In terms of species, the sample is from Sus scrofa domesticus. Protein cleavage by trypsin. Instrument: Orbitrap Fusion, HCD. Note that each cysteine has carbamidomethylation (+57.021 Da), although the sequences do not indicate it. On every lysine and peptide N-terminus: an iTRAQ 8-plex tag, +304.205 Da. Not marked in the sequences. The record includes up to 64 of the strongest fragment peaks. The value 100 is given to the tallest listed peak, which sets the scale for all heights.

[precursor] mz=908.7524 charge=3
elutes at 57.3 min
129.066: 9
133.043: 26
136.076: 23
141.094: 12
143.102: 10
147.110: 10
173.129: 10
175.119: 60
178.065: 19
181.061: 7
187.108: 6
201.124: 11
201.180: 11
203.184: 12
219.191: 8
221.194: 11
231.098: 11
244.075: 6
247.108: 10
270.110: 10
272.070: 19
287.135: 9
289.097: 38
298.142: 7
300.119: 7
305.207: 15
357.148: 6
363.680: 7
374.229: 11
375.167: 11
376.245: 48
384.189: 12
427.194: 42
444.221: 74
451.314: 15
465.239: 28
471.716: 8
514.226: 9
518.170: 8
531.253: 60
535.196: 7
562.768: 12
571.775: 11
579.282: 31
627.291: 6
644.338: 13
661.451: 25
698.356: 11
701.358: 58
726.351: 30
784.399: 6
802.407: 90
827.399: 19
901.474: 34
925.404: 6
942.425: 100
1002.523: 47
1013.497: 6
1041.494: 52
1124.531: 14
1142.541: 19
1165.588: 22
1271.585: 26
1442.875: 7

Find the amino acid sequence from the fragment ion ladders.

The 3+ precursor at m/z 908.7524 corresponds to a neutral mass of 2723.235 Da.

y-ion ladder, read starting at the C-terminus, from H2O plus a proton (19.018):
y1 175.119: +156.101 = R
y? 444.221: +269.102 = residues not identified by this step
y? 531.253: +87.032 = S
y? 644.338: +113.085 = L/I
y? 701.358: +57.020 = G
y? 802.407: +101.049 = T
y? 901.474: +99.067 = V
y? 1002.523: +101.049 = T
y? 1165.588: +163.065 = Y
From the last y ion to the whole peptide (MH+): 1558.65 = residues not identified by this step

b ions read from the N-terminal end; the starting point is a proton (1.007):
b1 465.239: +464.232 = C(+57.02) with the terminal +304.21
b2 579.282: +114.043 = N
b3 726.351: +147.069 = F
b4 827.399: +101.048 = T
b5 942.425: +115.026 = D
b6 1041.494: +99.069 = V
b7 1142.541: +101.047 = T
b8 1271.585: +129.044 = E

Between the cleavages of b 1271.585 and y 1165.588, by the precursor mass: 288.08 = a gap consistent with C(+57.02) + Q

Reading, N- to C-terminus: CNFTDVTE(288.08 Da)YTVTGLS(269.102 Da)R (unresolved stretches are given as masses). Read L as L or I.

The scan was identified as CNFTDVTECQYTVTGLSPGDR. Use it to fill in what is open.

The gap of 288.08 is C[+57.0215]Q, calculated 288.089.
The gap of 269.102 is PGD, calculated 269.101.
Whole peptide: calculated 2723.247 Da, measured 2723.235.

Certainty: near certain
Interpreted peaks: b5 942.425, y8 802.407, y4 444.221, y1 175.119, y5 531.253, y7 701.358, b6 1041.494, y10 1002.523, y4-NH3 427.194, internal-CQ 289.097, y9 901.474, b2 579.282, b3 726.351, b1 465.239, b8 1271.585, immonium C(cam) 133.043, immonium Y 136.076, y11 1165.588, b4 827.399, b7 1142.541, b7-H2O 1124.531, y6 644.338, internal-VT 201.124, internal-TE 231.098, a3 698.356, internal-PGD 270.110, internal-VT-CO 173.129, y5-NH3 514.226, b5-NH3 925.404, a6 1013.497, y8-H2O 784.399